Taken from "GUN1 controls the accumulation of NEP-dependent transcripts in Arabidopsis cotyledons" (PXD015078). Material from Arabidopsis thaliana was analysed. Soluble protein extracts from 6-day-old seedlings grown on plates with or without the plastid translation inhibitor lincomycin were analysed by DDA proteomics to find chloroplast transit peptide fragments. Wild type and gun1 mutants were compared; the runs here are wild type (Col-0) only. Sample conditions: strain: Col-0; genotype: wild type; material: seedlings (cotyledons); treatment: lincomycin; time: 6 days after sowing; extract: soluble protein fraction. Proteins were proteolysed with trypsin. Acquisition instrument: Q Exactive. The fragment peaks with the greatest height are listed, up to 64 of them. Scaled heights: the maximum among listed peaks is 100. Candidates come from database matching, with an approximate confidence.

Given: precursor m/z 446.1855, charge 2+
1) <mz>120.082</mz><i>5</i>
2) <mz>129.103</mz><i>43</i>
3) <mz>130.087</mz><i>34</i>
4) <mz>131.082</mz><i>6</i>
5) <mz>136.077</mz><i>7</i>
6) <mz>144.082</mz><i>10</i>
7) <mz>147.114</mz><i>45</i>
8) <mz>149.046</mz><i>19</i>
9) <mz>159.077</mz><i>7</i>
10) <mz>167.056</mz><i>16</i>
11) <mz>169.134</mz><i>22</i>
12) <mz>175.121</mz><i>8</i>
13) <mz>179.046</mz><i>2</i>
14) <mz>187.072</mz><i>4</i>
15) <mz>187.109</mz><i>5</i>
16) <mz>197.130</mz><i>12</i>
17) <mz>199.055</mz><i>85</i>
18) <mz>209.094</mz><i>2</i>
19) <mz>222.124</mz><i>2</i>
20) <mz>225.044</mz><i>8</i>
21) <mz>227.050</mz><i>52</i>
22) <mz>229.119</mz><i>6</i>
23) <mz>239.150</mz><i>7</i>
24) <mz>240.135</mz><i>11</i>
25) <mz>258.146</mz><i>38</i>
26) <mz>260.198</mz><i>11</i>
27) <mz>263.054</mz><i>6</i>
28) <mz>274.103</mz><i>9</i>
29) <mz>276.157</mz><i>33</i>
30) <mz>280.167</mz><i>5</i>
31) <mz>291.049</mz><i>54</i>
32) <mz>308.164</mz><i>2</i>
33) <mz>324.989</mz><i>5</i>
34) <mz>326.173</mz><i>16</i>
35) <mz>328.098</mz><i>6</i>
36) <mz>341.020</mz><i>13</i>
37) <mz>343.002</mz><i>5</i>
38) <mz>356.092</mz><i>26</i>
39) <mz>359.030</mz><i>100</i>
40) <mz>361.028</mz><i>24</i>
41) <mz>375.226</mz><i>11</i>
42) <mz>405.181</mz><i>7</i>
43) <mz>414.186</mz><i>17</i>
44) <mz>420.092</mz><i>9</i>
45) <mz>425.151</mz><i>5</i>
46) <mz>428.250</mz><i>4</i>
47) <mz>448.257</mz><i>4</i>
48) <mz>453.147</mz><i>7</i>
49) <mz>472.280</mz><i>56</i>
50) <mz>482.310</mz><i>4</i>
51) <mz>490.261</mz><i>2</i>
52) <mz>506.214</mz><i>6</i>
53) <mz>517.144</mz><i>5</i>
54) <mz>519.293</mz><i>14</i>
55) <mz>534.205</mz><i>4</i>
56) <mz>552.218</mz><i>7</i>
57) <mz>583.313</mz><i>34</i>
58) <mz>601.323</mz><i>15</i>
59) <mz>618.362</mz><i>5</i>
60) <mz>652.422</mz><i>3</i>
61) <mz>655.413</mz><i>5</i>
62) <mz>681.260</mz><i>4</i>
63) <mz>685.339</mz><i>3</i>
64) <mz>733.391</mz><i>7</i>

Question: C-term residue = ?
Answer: Lysine, i.e. K.

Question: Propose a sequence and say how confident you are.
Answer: C[Pyro-carbamidomethyl]M[Oxidation]EPVEK
Conf.: 90%

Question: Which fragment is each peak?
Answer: y1-H2O (129.10), y1-NH3 (130.09), y1 (147.11), b2-CH4SO (227.05), y2-H2O (258.15), a2 (263.05), y2 (276.16), b2 (291.05), EPV-H2O internal (308.16), EPV internal (326.17), b3-CH4SO (356.09), y3 (375.23), precursor-CH4SO^2 (414.19), b3 (420.09), b4-CH4SO (453.15), y4 (472.28), b4 (517.14), b5-CH4SO (552.22), y5-H2O (583.31), y5 (601.32), b6-CH4SO (681.26)